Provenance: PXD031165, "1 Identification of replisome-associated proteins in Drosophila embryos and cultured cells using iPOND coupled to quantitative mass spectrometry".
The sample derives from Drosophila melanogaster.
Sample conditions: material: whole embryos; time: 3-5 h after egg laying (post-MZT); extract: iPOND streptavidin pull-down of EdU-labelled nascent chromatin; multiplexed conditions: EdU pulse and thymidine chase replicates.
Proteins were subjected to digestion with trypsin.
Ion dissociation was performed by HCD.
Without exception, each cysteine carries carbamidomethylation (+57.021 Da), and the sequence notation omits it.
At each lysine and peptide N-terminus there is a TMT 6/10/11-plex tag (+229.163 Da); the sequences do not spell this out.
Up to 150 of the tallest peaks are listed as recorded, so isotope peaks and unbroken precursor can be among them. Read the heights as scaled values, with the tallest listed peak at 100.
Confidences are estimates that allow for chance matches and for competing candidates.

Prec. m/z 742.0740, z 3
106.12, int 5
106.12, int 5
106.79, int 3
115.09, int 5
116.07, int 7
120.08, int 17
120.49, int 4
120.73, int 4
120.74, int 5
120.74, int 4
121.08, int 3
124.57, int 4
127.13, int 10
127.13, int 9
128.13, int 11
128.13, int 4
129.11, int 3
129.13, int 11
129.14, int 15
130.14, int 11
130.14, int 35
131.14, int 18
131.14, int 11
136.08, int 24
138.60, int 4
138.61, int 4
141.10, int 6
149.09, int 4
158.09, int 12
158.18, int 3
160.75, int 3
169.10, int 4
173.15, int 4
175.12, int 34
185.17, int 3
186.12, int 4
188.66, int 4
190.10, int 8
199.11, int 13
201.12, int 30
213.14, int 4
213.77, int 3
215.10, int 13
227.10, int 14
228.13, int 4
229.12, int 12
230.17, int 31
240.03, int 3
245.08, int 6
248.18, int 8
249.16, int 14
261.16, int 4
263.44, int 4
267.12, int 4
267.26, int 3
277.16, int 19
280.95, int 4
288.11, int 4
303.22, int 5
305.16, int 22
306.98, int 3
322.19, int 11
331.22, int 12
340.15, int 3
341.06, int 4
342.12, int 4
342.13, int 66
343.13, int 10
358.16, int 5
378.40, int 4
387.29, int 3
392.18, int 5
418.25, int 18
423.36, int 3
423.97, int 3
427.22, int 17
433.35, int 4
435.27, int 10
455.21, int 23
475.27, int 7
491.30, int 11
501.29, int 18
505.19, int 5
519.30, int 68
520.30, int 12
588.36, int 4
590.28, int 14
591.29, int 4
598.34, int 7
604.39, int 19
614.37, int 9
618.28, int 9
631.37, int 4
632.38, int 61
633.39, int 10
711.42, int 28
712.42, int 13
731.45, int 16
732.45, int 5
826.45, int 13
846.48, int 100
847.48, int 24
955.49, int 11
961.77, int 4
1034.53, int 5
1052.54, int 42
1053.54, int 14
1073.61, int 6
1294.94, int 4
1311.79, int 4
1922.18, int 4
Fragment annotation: 175.12 y1+ | 322.19 y2+ | 435.27 y3+ | 598.34 y4+ | 711.42 y5+ | 826.45 y6+ | 955.49 y7+ | 1052.54 y8+ | 331.22 b1+ | 418.25 b2+ | 519.30 b3+ | 632.38 b4+ | 731.45 b5+ | 846.48 b6+ | 1073.61 b8+ | 158.09 y1-NH3+ | 305.16 y2-NH3+ | 1034.53 y8-H2O+ | 501.29 b3-H2O+ | 614.37 b4-H2O+ | 303.22 a1+ | 491.30 a3+ | 604.39 a4+ | 199.11 int(PE-CO) | 201.12 int(DI-CO) | 215.10 int(VD) | 227.10 int(PE) | 228.13 int(IN) | 229.12 int(DI) | 245.08 int(ED) | 249.16 int(LY-CO) | 261.16 int(IF) | 277.16 int(LY) | 340.15 int(EDL-H2O) | 342.13 int(PED) | 358.16 int(EDL) | 392.18 int(DLY) | 455.21 int(PEDL) | 618.28 int(PEDLY) | 120.08 F immonium | 136.08 Y immonium | 230.17 tag ion | 127.13 reporter ion | 127.13 reporter ion | 128.13 reporter ion | 128.13 reporter ion | 129.13 reporter ion | 129.14 reporter ion | 130.14 reporter ion | 130.14 reporter ion | 131.14 reporter ion | 131.14 reporter ion | 343.13 int(PED) isotope | 520.30 b3+ isotope | 633.39 b4+ isotope | 712.42 y5+ isotope | 732.45 b5+ isotope | 847.48 b6+ isotope | 1053.54 y8+ isotope
Candidate: TSTIVDINVPEDLYIFR - secure
Modified residues: only the fixed ones; Chemical formula: C99[13C]4H163N22[15N]O31; Calculated monoisotopic mass: 2223.1990 Da; Precursor error: +0.5 ppm; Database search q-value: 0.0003